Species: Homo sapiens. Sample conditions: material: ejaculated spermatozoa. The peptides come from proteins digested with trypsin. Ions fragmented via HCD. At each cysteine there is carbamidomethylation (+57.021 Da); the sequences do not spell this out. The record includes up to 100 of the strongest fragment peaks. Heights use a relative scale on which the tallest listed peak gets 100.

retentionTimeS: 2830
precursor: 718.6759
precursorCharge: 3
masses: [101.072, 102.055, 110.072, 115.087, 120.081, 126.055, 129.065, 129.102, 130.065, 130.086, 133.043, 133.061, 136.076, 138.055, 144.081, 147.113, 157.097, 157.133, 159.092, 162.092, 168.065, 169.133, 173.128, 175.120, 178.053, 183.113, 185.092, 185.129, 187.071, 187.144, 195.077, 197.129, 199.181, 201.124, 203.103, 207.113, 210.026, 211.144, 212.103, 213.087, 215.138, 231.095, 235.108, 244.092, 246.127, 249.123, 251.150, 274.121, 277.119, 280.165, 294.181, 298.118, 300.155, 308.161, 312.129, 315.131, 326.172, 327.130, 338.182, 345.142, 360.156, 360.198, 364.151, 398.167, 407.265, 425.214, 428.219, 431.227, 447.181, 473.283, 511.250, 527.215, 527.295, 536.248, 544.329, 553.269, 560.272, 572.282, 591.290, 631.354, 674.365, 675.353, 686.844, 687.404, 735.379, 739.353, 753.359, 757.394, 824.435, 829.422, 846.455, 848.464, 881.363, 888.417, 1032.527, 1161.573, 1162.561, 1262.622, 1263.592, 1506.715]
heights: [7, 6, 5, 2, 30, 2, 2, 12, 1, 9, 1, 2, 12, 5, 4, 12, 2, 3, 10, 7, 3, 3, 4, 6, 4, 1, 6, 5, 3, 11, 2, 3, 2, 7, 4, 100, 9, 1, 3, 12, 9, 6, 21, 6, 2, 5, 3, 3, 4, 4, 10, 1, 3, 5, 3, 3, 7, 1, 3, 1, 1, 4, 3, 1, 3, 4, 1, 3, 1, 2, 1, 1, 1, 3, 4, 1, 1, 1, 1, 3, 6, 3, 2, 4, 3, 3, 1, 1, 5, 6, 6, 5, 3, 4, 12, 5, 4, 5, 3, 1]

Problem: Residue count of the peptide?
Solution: 18 amino acid residues.

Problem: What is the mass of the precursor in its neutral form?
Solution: The calculation (m/z − 1.00728) × 3 returns 2153.006 Da.

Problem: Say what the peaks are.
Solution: y1+ +K 147.113 | y2+ +F 294.181 | y3+ +L 407.265 | y4+ +H 544.329 | y5+ +S 631.354 | y7+ +QS 846.455 | y8+ +W 1032.527 | y9+ +E 1161.573 | y10+ +T 1262.622 | y12++ +DQ 753.359 | b2+ +SF 235.108 | b3+ +E 364.151 | y1-H2O+ 129.102 | y1-NH3+ 130.086 | y4-NH3+ 527.295 | y7-NH3+ 829.422 | y9-H2O++ 572.282 | y11-H2O++ 686.844 | b4-H2O+ 447.181 | b5-H2O+ 560.272 | a2+ 207.113 | int(LA-CO) 157.133 | int(LA) 185.129 | int(AD) 187.071 | int(TL-CO) 187.144 | int(TL-H2O) 197.129 | int(TL) 215.138 | int(DQ) 244.092 | int(FE-CO) 249.123 | int(HL) 251.150 | int(FE) 277.119 | int(LAD) 300.155 | int(SSH) 312.129 | int(ADQ) 315.131 | int(DQT-H2O) 327.130 | int(SHL) 338.182 | int(DQT) 345.142 | int(SSHL) 425.214 | imm(Q) 101.072 | imm(E) 102.055 | imm(H) 110.072 | imm(F) 120.081 | imm(W) 159.092

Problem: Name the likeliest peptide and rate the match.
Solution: SFETLADQTEWQSSHLFK
Confidence in the match: 0.99

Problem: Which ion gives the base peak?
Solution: What appears at m/z 207.113 is a2+, namely the first 2 residues (SF), charge 1+, minus CO.

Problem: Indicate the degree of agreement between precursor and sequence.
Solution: The computed m/z is 718.6761; the error is therefore -0.3 ppm.